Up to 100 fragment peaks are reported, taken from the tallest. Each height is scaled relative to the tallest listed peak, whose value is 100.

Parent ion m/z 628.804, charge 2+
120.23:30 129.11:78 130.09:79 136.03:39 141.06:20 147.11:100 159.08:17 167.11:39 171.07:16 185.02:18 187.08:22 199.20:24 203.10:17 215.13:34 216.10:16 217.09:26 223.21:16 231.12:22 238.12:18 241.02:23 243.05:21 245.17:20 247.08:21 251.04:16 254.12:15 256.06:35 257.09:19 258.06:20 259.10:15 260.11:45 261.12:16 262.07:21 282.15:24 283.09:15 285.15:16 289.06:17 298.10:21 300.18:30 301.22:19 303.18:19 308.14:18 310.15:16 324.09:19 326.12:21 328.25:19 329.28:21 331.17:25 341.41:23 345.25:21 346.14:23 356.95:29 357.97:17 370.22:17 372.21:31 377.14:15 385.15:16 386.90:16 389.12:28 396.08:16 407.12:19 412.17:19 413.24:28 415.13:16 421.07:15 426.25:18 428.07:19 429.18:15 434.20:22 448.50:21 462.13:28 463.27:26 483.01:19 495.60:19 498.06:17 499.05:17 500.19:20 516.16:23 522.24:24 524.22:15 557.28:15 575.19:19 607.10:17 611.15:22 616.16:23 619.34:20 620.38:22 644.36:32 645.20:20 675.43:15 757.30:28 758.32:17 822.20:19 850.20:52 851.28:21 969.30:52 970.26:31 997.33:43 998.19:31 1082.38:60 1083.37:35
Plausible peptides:
- [Acetyl]-EKLT[Phospho]QQM[Oxidation]IK 0.98
Chemical formula: C50H90N13O20PS
Explained intensity: 24%
Protein match: Rho-associated protein kinase 2 (Rock2, P70336)
Protein positions: 1075-1083
Species: Mus musculus
Precursor neutral mass: 1255.593 Da
Order taken from the database: E1-K2, T4-Q6
Fragment matches:
y1	147.11
y2	260.11
y3	407.12
b2	300.18
b3	413.24
b6	850.20
b7	997.33
y1-18	129.11
y1-17	130.09
b2-18	282.15
b3-17	396.08
a3	385.15
b6+i	851.28
b7+i	998.19

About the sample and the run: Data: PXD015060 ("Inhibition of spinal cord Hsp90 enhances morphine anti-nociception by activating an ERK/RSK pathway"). Sample organism: Mus musculus. Experimental condition: material: spinal cord lysate; extract: SDS-PAGE gel slice, in-gel trypsin digest. Spectra were acquired on Orbitrap Fusion Lumos. Fragment tolerance: 0.5 m/z.